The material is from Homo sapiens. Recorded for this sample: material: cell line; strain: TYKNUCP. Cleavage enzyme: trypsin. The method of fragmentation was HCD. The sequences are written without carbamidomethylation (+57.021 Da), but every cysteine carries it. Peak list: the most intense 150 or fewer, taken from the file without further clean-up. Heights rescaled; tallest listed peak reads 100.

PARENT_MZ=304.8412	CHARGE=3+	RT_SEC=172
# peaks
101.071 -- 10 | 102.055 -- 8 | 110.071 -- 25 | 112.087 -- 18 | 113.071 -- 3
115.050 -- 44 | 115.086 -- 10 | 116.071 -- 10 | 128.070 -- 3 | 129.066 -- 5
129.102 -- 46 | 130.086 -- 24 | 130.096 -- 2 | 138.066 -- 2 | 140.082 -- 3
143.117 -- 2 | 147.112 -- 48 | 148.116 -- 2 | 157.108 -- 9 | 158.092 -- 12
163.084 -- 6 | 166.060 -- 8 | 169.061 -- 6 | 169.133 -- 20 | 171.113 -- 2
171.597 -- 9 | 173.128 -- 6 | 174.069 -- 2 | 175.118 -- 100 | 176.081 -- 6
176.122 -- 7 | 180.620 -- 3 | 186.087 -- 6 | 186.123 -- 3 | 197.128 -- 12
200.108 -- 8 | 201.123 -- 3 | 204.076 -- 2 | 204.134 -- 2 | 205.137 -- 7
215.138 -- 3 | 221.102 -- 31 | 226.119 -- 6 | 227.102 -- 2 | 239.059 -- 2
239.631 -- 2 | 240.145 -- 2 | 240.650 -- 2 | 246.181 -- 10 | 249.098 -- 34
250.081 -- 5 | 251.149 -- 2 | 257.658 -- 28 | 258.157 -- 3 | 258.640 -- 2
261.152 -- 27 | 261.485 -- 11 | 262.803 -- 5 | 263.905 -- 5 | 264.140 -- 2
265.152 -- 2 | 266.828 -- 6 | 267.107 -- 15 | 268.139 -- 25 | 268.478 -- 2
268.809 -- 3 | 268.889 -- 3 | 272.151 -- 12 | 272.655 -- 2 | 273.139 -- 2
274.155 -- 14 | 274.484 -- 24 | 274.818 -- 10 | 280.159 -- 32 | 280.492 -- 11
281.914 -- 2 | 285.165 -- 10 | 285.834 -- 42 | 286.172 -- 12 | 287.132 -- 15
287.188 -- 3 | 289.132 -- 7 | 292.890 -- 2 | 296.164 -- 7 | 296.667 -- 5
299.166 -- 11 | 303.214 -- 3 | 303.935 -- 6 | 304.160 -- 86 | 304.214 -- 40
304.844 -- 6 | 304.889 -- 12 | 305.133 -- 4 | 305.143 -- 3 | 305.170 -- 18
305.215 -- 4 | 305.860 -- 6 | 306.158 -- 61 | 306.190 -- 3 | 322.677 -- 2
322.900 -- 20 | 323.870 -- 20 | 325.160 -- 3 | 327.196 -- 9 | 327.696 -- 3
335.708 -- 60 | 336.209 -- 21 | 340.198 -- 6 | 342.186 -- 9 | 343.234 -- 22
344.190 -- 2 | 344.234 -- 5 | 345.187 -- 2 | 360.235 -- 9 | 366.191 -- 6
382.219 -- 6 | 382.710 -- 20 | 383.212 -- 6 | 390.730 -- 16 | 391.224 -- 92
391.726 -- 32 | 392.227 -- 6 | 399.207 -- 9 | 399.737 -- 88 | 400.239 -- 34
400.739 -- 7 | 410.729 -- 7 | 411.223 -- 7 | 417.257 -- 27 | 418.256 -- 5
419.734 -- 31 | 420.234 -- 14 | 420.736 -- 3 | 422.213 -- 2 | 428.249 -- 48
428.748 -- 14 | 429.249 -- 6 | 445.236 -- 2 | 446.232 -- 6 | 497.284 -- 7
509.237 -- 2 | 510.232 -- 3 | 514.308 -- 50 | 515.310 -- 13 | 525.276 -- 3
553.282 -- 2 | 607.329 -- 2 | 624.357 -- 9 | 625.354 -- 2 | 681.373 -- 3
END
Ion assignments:
175.118: y1
391.224: y7-NH3^2+
399.737: y7^2+
335.708: y6^2+
514.308: y5
428.249: y8^2+
115.050: b2
285.834: y8^3+
400.239: y7^2+ isotope
391.726: y7-NH3^2+ isotope
419.734: y8-NH3^2+
257.658: y5^2+
417.257: y4
268.139: b6-H2O^2+
336.209: y6^2+ isotope
112.087: R-NH3 immonium
420.234: y8-NH3^2+ isotope
428.748: y8^2+ isotope
515.310: y5 isotope
158.092: y1-NH3
299.166: precursor-NH3^3+
101.071: Q immonium
285.165: int. QR
327.196: y6-NH3^2+
342.186: int. GQR
157.108: y1-H2O
399.207: b4
360.235: y3
200.108: b4^2+
176.122: y1 isotope
400.739: y7^2+ 2nd isotope
497.284: y5-NH3
382.219: int. QRP
266.828: y7^3+
340.198: int. PGGK
304.844: precursor^3+
429.249: y8^2+ 2nd isotope
392.227: y7-NH3^2+ 2nd isotope
186.087: int. GQ
418.256: y4 isotope
186.123: int. GK
258.157: y5^2+ isotope
327.696: y6-NH3^2+ isotope
420.736: y8-NH3^2+ 2nd isotope
303.214: y2
180.620: y3^2+
239.631: b5-H2O^2+
553.282: b6
Peptide candidates:
#1 GGQRPGGKR (0.99)
Modified residues: none | Molecular formula: C36H65N17O11 | Calculated mass: 911.5049 Da | Error: -3.5 ppm | Bonds covered: 8 of 8 | Species: Homo sapiens | Observed mass: 911.502 Da | Stretches of unproven order: none